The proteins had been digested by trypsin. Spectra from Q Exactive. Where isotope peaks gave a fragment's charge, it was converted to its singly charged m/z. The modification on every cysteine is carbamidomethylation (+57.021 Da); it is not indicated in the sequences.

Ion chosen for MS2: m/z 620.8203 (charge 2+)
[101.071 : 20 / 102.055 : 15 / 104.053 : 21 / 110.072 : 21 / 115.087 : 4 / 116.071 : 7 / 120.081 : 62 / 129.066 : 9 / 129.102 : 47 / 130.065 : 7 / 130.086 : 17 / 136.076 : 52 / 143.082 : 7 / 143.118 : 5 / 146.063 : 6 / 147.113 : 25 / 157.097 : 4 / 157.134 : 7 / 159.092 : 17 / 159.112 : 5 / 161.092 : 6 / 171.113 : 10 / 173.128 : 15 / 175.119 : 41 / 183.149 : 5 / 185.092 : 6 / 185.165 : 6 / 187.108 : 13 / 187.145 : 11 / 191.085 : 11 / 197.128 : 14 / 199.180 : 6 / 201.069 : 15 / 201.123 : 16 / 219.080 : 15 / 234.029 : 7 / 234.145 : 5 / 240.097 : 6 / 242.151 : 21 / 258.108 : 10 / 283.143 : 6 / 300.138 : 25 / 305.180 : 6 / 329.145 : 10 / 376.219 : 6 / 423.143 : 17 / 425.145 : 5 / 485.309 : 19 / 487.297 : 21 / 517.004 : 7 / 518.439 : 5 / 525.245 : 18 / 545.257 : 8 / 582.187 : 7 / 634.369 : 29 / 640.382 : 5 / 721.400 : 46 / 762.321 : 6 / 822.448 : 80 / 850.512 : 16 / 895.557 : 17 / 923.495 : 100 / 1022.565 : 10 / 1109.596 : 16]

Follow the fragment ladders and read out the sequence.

For precursor m/z 620.8203 and charge 2+: neutral mass 1239.626 Da.

The y series is read from the C-terminus and starts from water plus a proton (19.018):
y1 175.119: +156.101 = R
y? 487.297: +312.178 = a gap, left open
y? 634.369: +147.072 = F
y? 721.400: +87.031 = S
y? 822.448: +101.048 = T
y? 923.495: +101.047 = T
y? 1022.565: +99.070 = V
y? 1109.596: +87.031 = S
How far from the last y ion to MH+? 131.04 = M

From these steps alone: MSVTTSF(312.178 Da)R.

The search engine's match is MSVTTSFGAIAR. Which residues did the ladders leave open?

312.178: GAIA, 312.180 by calculation
Peptide mass: 1239.628 Da (calculated).

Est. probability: 99%
Fragment annotation:
mz,ion
101.071,int GA-CO
104.053,imm. M
120.081,imm. F
129.066,int GA
159.112,int SV-CO
173.128,int VT-CO
175.119,y1
187.108,int SV
191.085,a2
201.069,b2-H2O
201.123,int VT
219.080,b2
242.151,int GAI
300.138,b3-H2O
487.297,y5
634.369,y6
721.400,y7
822.448,y8
923.495,y9
1022.565,y10
1109.596,y11